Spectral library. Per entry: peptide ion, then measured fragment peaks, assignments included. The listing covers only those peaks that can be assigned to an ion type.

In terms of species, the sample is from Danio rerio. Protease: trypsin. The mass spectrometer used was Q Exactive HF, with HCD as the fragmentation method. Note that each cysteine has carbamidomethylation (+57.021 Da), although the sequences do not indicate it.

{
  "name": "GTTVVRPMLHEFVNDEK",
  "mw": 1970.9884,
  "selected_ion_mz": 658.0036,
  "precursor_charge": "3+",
  "peak_list": [[110.072, 90, "imm H"], [120.082, 8, "imm F"], [129.103, 49, "y1-H2O"], [130.087, 31, "y1-NH3"], [131.082, 30, "a2"], [147.113, 46, "y1"], [159.077, 28, "b2"], [173.129, 9, "TV-CO internal"], [201.124, 8, "TV internal"], [242.114, 39, "b3-H2O"], [258.145, 80, "y2-H2O"], [276.156, 85, "y2"], [341.182, 12, "b4-H2O"], [391.183, 12, "y3"], [505.226, 25, "y4"], [509.236, 29, "y8++"], [546.804, 42, "b10++"], [597.334, 12, "b6-NH3"], [604.295, 18, "y5"], [605.319, 26, "y15+++"], [611.326, 69, "b11++"], [614.365, 18, "b6"], [652.001, 23, "p-H2O+++"], [679.825, 8, "y11++"], [684.860, 40, "b12++"], [734.400, 21, "b13++"], [751.363, 54, "y6"], [757.871, 12, "y12++"], [791.417, 10, "b14++"], [791.917, 11, "b14++ isotope"], [798.905, 8, "y13-NH3++"], [807.411, 43, "y13++"], [839.920, 9, "b15-H2O++"], [840.420, 13, "b15-NH3++"], [842.454, 19, "b8"], [848.930, 72, "b15++"], [856.945, 39, "y14++"], [862.398, 12, "y7-H2O"], [880.408, 59, "y7"], [898.956, 11, "y15-NH3++"], [907.470, 63, "y15++"], [913.454, 12, "b16++"], [927.547, 31, "a9"], [955.542, 100, "b9"], [1017.460, 17, "y8"], [1092.598, 18, "b10"], [1221.636, 7, "b11"]]
}
ID confidence: 0.99

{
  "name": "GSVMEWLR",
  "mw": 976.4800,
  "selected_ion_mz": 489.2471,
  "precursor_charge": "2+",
  "peak_list": [[117.067, 8, "a2"], [145.061, 14, "b2"], [175.120, 22, "y1"], [226.120, 28, "b3-H2O"], [244.131, 9, "b3"], [288.203, 12, "y2"], [474.285, 32, "y3"], [603.326, 61, "y4"], [734.367, 100, "y5"], [833.432, 24, "y6"]]
}
ID confidence: 0.99

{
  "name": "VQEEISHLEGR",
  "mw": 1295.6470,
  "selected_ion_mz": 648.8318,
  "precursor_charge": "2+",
  "peak_list": [[110.072, 39, "imm H"], [158.093, 33, "y1-NH3"], [175.120, 43, "y1"], [228.135, 100, "b2"], [232.141, 30, "y2"], [590.789, 43, "y10-NH3++"], [599.300, 21, "b5"], [611.328, 34, "y5"], [698.361, 63, "y6"], [940.496, 36, "y8"], [1069.519, 92, "y9"]]
}
ID confidence: 0.99

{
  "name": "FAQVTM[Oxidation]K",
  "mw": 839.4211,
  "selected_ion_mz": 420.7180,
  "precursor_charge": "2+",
  "peak_list": [[120.081, 100, "imm F"], [129.103, 89, "y1-H2O"], [130.087, 27, "y1-NH3"], [147.113, 42, "y1"], [191.119, 34, "a2"], [219.115, 11, "b2"], [294.150, 10, "y2"], [347.173, 10, "b3"], [395.199, 13, "y3"], [411.722, 13, "p-H2O++"], [430.270, 8, "y4-CH4SO"], [494.271, 13, "y4"], [558.332, 11, "y5-CH4SO"], [605.301, 7, "y5-NH3"], [622.332, 10, "y5"], [693.369, 12, "y6"]]
}
ID confidence: 0.99

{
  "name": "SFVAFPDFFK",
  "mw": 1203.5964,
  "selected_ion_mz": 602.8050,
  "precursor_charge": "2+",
  "peak_list": [[120.081, 45, "imm F"], [129.102, 11, "y1-H2O"], [130.087, 5, "y1-NH3"], [143.118, 6, "VA-CO internal"], [147.113, 8, "y1"], [171.113, 7, "VA internal"], [207.113, 100, "a2"], [213.087, 6, "PD internal"], [235.108, 62, "b2"], [294.183, 6, "y2"], [334.176, 18, "b3"], [360.155, 16, "FPD internal"], [400.703, 3, "y6++"], [405.214, 3, "b4"], [441.252, 10, "y3"], [507.225, 7, "FPDF internal"], [653.329, 46, "y5"], [782.396, 3, "y6-H2O"], [800.399, 25, "y6"], [871.437, 37, "y7"], [970.505, 23, "y8"]]
}
ID confidence: 0.99

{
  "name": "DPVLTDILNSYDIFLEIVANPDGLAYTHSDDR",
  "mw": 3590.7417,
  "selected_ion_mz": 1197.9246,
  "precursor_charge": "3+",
  "peak_list": [[120.081, 10, "imm F"], [169.133, 13, "PV-CO internal"], [175.119, 16, "y1"], [185.092, 11, "a2"], [197.129, 11, "PV internal"], [213.088, 22, "b2"], [243.135, 6, "LE internal"], [290.147, 17, "y2"], [294.146, 6, "b3-H2O"], [312.156, 100, "b3"], [330.167, 9, "LTD internal"], [390.204, 10, "FLE internal"], [425.241, 36, "b4"], [492.207, 14, "y4"], [508.278, 11, "b5-H2O"], [526.292, 27, "b5"], [623.304, 12, "b6-H2O"], [629.264, 12, "y5"], [641.314, 32, "b6"], [673.811, 18, "y12++"], [730.320, 16, "y6"], [754.405, 34, "b7"], [766.349, 8, "y14++"], [867.487, 14, "b8"], [893.380, 16, "y7"], [964.412, 17, "y8"], [981.529, 7, "b9"], [1134.519, 39, "y10"], [1346.599, 82, "y12"], [1363.136, 8, "y24++"], [1363.644, 17, "y24++ isotope"], [1419.688, 10, "y25++"], [1459.720, 8, "b13"], [1460.649, 38, "y13"], [1531.688, 37, "y14"], [1575.778, 8, "y28-NH3++"], [1630.746, 27, "y15"], [1743.812, 10, "y16"], [1872.865, 9, "y17"]]
}
ID confidence: 0.99